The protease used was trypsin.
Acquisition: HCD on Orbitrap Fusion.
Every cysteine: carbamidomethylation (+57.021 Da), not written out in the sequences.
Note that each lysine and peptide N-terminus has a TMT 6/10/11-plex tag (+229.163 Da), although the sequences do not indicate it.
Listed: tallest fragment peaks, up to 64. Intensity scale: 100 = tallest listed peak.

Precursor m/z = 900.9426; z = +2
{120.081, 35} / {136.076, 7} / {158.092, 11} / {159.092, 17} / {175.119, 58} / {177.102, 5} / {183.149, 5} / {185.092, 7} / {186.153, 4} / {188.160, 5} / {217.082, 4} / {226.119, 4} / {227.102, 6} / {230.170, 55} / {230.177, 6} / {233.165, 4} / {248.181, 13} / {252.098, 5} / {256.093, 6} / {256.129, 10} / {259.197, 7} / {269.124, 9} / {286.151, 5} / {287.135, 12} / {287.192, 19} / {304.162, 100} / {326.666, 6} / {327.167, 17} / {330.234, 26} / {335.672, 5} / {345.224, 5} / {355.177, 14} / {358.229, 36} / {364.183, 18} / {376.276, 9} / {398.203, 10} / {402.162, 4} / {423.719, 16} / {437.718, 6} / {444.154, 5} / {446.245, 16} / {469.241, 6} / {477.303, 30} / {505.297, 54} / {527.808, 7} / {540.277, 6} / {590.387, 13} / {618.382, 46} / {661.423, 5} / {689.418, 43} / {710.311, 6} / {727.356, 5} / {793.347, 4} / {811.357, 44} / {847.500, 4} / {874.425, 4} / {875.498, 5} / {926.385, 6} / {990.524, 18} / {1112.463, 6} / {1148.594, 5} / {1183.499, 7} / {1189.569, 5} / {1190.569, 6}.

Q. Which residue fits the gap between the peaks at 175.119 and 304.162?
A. The residue matching the gap of 129.043 is glutamate (E), residue mass 129.043.

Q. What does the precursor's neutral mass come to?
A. Applying (m/z − 1.00728) × 2 yields 1799.871 Da.

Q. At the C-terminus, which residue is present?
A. Arginine [R].

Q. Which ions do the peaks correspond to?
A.
120.081,immonium F
158.092,y1-NH3
159.092,immonium W
175.119,y1
217.082,int DT
230.170,cleaved tag
259.197,a1
286.151,y2-H2O
287.135,y2-NH3
287.192,b1
304.162,y2
330.234,a2
358.229,b2
402.162,y3-NH3
477.303,a3
505.297,b3
590.387,a4
618.382,b4
661.423,a5
689.418,b5
710.311,y6
793.347,y7-H2O
811.357,y7
847.500,a6
875.498,b6
926.385,y8
990.524,b7
1112.463,y9
1148.594,b9
1183.499,y10

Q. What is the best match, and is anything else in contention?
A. GAFLAWDTGFSDER
ID confidence: 0.99

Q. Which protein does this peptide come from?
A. Cytoplasmic tRNA 2-thiolation protein 2 (Ctu2, Q3B7U4), residues 285 to 298 (not unique: other genes encoding it, 1).

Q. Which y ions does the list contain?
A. y1, y2, y6, y7, y8, y9 and y10.

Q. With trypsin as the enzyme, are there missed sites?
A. No missed cleavages.

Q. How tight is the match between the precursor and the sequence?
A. The deviation from the calculated m/z of 900.9414 is +1.4 ppm.